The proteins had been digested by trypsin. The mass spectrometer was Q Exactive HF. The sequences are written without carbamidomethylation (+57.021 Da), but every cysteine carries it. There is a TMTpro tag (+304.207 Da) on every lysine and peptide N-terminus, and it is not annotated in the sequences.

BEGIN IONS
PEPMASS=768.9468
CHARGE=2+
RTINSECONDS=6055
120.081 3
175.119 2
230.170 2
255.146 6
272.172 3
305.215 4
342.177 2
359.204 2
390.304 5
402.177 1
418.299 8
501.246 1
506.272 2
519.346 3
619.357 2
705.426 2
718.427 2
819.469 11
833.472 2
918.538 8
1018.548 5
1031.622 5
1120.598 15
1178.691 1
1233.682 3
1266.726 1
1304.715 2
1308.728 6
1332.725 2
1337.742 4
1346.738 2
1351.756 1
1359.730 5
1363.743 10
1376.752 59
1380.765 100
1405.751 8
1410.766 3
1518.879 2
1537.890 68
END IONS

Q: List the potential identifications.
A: ITWNVLFSPR [99%]

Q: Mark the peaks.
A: 819.469 -> b4, 918.538 -> b5, 418.299 -> b1, 255.146 -> y2-NH3, 1018.548 -> y8, 1031.622 -> b6, 390.304 -> a1, 305.215 -> tag ion, 272.172 -> y2, 519.346 -> b2, 120.081 -> imm F, 705.426 -> b3, 619.357 -> y5, 359.204 -> y3, 718.427 -> y6, 175.119 -> y1, 342.177 -> y3-NH3, 506.272 -> y4, 1178.691 -> b7

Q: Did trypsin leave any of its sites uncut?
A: It has none.